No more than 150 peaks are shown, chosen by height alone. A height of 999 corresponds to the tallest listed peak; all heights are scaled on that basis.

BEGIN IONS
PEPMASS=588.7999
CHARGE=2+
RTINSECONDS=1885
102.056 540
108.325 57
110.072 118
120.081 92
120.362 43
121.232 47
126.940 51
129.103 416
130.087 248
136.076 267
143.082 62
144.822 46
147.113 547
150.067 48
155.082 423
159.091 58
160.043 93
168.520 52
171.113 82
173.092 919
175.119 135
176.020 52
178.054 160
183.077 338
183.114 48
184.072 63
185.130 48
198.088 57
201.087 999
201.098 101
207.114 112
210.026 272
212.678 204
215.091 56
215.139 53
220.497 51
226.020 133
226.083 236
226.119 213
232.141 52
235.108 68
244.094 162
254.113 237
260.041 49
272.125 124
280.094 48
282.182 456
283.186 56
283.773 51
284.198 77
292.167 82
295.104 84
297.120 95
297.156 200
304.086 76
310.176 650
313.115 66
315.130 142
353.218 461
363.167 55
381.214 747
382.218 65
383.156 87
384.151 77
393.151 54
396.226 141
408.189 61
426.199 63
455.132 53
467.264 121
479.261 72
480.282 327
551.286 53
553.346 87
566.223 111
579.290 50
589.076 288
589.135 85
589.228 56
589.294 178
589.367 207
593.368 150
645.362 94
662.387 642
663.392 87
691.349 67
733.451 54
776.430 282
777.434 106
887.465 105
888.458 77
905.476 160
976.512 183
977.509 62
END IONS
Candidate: EAAENS[Dehydrated]LVAYK
Confidence: 90%
Chemical formula: C52H81N13O18 | Monoisotopic mass: 1175.5823 Da | Precursor mass error: +2.5 ppm | Explained intensity: 71% | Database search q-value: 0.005 | From protein: 14-3-3 protein epsilon (YWHAE, P62258) | Position in protein: 143-153 | Protein's organism: Homo sapiens | Measured neutral mass: 1175.585 Da | Residues whose order the peaks leave open: E1-A2
Annotation:
m/z 147.11: y1
m/z 310.18: y2
m/z 381.21: y3
m/z 480.28: y4
m/z 593.37: y5
m/z 662.39: y6
m/z 776.43: y7
m/z 905.48: y8
m/z 976.51: y9
m/z 201.09: b2
m/z 272.13: b3
m/z 129.10: y1-18
m/z 130.09: y1-17
m/z 292.17: y2-18
m/z 645.36: y6-17
m/z 887.47: y8-18
m/z 183.08: b2-18
m/z 254.11: b3-18
m/z 383.16: b4-18
m/z 566.22: b6-18
m/z 102.06: a1
m/z 173.09: a2
m/z 143.08: int AA
m/z 171.11: int VA
m/z 183.11: int S[Dehydrated]L
m/z 184.07: int NS[Dehydrated]
m/z 207.11: int AY-28
m/z 226.08: int EN-18
m/z 235.11: int AY
m/z 244.09: int EN
m/z 282.18: int S[Dehydrated]LV
m/z 284.20: int LVA
m/z 295.10: int ENS[Dehydrated]-18
m/z 297.12: int AEN-18
m/z 297.16: int NS[Dehydrated]L
m/z 313.12: int ENS[Dehydrated]
m/z 315.13: int AEN
m/z 353.22: int S[Dehydrated]LVA
m/z 384.15: int AENS[Dehydrated]
m/z 396.23: int NS[Dehydrated]LV
m/z 426.20: int ENS[Dehydrated]L
m/z 136.08: immonium Y
m/z 283.19: int S[Dehydrated]LV iso1
m/z 382.22: y3 iso1
m/z 663.39: y6 iso1
m/z 777.43: y7 iso1
m/z 977.51: y9 iso1

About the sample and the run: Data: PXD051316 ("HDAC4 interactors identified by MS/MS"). The analysed material came from Homo sapiens. The study investigates how HDAC4 forms a complex with HDAC1/HDAC2 to deacetylate H2BK120 and support homologous recombination DNA repair, and how HDAC4 degradation contributes to senescence. For interactor discovery, GFP-tagged HDAC4 was pulled down from leiomyosarcoma cell lysates with GFP-Trap beads (V5-Trap beads as control) and the co-purified proteins were identified by LC-MS/MS. Conditions of this sample: strain: SK-LMS-1; material: cell lysate; genotype: HDAC4-GFP expression; treatment: HDAC4-GFP pull-down (GFP-Trap beads); extract: immunoprecipitate, in-gel trypsin digest; method: nano LC-MS/MS, Top20 data-dependent acquisition. Proteins were subjected to digestion with trypsin. Fragmented using HCD.